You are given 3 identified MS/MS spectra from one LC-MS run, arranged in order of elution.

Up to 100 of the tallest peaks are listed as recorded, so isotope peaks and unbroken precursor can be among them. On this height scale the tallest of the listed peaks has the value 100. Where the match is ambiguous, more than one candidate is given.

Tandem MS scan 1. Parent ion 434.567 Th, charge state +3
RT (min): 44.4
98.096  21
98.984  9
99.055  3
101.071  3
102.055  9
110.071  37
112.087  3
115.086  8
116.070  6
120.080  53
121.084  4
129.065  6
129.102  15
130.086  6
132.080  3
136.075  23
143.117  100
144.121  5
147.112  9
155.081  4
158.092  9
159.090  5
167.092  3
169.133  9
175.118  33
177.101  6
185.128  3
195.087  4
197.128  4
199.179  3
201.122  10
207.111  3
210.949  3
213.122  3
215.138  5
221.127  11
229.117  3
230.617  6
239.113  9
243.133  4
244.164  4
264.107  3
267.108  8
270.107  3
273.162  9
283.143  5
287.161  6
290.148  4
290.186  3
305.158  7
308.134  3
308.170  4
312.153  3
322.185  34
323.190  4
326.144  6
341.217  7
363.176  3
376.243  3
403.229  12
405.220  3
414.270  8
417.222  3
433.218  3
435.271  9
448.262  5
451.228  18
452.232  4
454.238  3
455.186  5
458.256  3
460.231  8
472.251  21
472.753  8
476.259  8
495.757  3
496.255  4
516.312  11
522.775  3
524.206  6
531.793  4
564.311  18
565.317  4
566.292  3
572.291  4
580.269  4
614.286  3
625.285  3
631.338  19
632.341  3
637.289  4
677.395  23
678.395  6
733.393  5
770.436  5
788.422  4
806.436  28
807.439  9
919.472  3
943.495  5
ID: [Carbamidomethyl]-LSTHELLEFR, probability 0.85
Formula: C58H92N16O18; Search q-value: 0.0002; Observed mass: 1300.679 Da; Order not shown by the fragments: none
Interpreted peaks: 102.055 [Imm-E]; 110.071 [Imm-H]; 112.087 [Imm-R-NH3]; 120.080 [Imm-F]; 121.084 [Imm-F iso1]; 143.117 [a(1)]; 144.121 [a(1) iso1]; 158.092 [y(1)-NH3]; 175.118 [y(1)]; 215.138 [internal-EL-CO]; 239.113 [internal-TH]; 243.133 [internal-EL]; 267.108 [internal-HE]; 305.158 [y(2)-NH3]; 308.134 [internal-STH-H2O]; 322.185 [y(2)]; 323.190 [y(2) iso1]; 326.144 [internal-STH]; 433.218 [y(3)-H2O]; 451.228 [y(3)]; 452.232 [y(3) iso1]; 455.186 [internal-STHE]; 472.251 [y(7)^2]; 472.753 [y(7)^2 iso1]; 522.775 [y(8)^2]; 564.311 [y(4)]; 565.317 [y(4) iso1]; 566.292 [y(9)^2]; 625.285 [b(5)]; 677.395 [y(5)]; 678.395 [y(5) iso1]; 788.422 [y(6)-H2O]; 806.436 [y(6)]; 807.439 [y(6) iso1]; 943.495 [y(7)]

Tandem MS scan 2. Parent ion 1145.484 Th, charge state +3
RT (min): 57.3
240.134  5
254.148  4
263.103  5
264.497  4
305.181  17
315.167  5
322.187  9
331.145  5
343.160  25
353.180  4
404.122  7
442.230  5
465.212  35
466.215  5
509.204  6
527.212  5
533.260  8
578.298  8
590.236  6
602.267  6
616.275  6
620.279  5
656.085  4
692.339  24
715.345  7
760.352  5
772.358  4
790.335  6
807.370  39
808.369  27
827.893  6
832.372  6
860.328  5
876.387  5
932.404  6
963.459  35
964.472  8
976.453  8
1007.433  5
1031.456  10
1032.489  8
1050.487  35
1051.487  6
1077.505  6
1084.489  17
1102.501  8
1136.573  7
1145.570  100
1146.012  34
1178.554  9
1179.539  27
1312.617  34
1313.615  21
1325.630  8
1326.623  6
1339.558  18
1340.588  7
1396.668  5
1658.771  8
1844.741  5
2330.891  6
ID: VGDAVC[Carbamidomethyl]LGC[Carbamidomethyl]VAQSC[Carbamidomethyl]LTC[Carbamidomethyl]DQC[Carbamidomethyl]ESGVDNLC[Carbamidomethyl]ASK isolated at M+1, probability 0.98
Formula: C133H221N41O53S6; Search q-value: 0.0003; Observed mass: 3433.430 Da (M+1 peak); Order not shown by the fragments: V1-A4, Q12-Q19, G23-V24, A29-K31
Interpreted peaks: 305.181 [y(3)]; 315.167 [a(4)]; 331.145 [internal-AVC[Carbamidomethyl]]; 343.160 [b(4)]; 404.122 [internal-C[Carbamidomethyl]DQ]; 442.230 [b(5)]; 465.212 [y(4)]; 466.215 [y(4) iso1]; 578.298 [y(5)]; 602.267 [b(6)]; 692.339 [y(6)]; 715.345 [b(7)]; 772.358 [b(8)]; 790.335 [y(7)-NH3]; 807.370 [y(7)]; 808.369 [y(7) iso1]; 932.404 [b(9)]; 963.459 [y(9)]; 1031.456 [b(10)]; 1032.489 [y(10)-H2O]; 1050.487 [y(10)]; 1051.487 [y(10) iso1]; 1084.489 [b(11)-H2O]; 1102.501 [b(11)]; 1179.539 [y(11)]; 1339.558 [y(12)]

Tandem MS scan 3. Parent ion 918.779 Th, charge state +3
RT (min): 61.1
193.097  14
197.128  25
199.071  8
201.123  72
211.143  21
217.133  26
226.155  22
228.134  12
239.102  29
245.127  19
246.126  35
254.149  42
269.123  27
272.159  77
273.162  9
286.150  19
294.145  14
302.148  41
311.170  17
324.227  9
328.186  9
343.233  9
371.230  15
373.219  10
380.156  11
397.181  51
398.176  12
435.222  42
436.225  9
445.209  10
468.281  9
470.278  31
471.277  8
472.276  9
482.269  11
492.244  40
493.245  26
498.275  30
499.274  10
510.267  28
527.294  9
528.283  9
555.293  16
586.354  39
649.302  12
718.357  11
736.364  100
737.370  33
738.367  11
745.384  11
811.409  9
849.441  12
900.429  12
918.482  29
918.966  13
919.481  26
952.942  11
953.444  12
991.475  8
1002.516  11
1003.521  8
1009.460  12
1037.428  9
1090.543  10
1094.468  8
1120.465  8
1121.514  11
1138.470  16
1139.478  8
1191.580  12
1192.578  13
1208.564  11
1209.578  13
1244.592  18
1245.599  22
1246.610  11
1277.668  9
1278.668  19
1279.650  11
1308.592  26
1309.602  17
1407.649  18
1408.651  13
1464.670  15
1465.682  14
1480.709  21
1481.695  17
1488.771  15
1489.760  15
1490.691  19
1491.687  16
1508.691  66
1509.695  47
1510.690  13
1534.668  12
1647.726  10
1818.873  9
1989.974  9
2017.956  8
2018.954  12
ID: TVAVTSEGNNRDYTPGNQLPFGPVGY isolated at M+1, probability 0.99
Formula: C121H181N33O41; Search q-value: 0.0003; Observed mass: 2753.315 Da (M+1 peak); Order not shown by the fragments: T1-V2, S6-D12, P15-Q18, P20-F21, G25-Y26
Interpreted peaks: 201.123 [b(2)]; 239.102 [y(2)]; 254.149 [b(3)-H2O]; 269.123 [internal-PGN]; 272.159 [b(3)]; 273.162 [b(3) iso1]; 302.148 [internal-PFG]; 311.170 [internal-GPVG]; 343.233 [a(4)]; 371.230 [b(4)]; 397.181 [internal-PGNQ]; 435.222 [y(4)]; 436.225 [y(4) iso1]; 472.276 [b(5)]; 492.244 [y(5)]; 493.245 [y(5) iso1]; 510.267 [internal-PGNQL]; 555.293 [internal-PFGPVG]; 736.364 [y(7)]; 737.370 [y(7) iso1]; 738.367 [y(7) iso2]; 849.441 [y(8)]; 952.942 [b(18)^2]; 953.444 [b(18)^2 iso1]; 1208.564 [b(23)^2]; 1244.592 [b(12)]; 1245.599 [b(12) iso1]; 1246.610 [b(12) iso2]; 1407.649 [b(13)]; 1408.651 [b(13) iso1]; 1490.691 [b(14)-H2O]; 1491.687 [b(14)-H2O iso1]; 1508.691 [b(14)]; 1509.695 [b(14) iso1]; 1510.690 [b(14) iso2]; 2017.956 [b(19)]; 2018.954 [b(19) iso1]

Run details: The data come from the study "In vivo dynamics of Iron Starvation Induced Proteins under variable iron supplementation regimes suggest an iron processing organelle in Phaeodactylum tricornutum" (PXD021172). Sample: Phaeodactylum tricornutum. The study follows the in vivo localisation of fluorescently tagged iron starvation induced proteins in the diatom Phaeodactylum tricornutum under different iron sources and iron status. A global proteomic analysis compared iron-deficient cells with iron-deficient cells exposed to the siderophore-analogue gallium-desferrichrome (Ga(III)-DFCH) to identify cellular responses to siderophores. The sample: material: cells. Proteins were digested with trypsin. Instrument of acquisition: Q Exactive Plus.